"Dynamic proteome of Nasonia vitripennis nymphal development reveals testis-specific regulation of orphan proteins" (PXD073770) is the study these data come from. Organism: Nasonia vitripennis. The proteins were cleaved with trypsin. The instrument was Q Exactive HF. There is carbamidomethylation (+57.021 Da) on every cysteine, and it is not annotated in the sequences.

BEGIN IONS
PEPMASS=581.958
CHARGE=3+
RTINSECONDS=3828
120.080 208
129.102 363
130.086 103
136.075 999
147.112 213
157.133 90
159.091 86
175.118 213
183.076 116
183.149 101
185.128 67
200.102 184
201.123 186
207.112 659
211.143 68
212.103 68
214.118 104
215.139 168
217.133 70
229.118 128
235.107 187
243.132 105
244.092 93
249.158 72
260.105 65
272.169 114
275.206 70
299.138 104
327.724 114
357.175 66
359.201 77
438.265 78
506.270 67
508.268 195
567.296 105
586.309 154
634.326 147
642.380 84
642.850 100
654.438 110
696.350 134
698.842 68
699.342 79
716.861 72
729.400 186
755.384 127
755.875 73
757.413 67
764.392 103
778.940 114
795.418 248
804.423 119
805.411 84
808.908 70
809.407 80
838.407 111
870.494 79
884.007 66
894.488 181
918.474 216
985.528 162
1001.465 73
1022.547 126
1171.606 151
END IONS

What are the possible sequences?
AYLDMQQVVEEYKK, probability 0.99

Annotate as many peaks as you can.
- y1-H2O, 129.102
- y1-NH3, 130.086
- imm. Y, 136.075
- y1, 147.112
- a2, 207.112
- b2, 235.107
- y2, 275.206
- y3, 438.265
- y9-NH3²⁺, 567.296
- y5, 696.350
- y11²⁺, 698.842
- y11²⁺ iso1, 699.342
- y12²⁺, 755.384
- y6, 795.418
- y7, 894.488
- y8, 1022.547
Probably mixed in: VNNELWDLDRPLEK [z=3] - b2 214.118, y6 757.413, y7 870.494, y8 985.528, y9 1171.606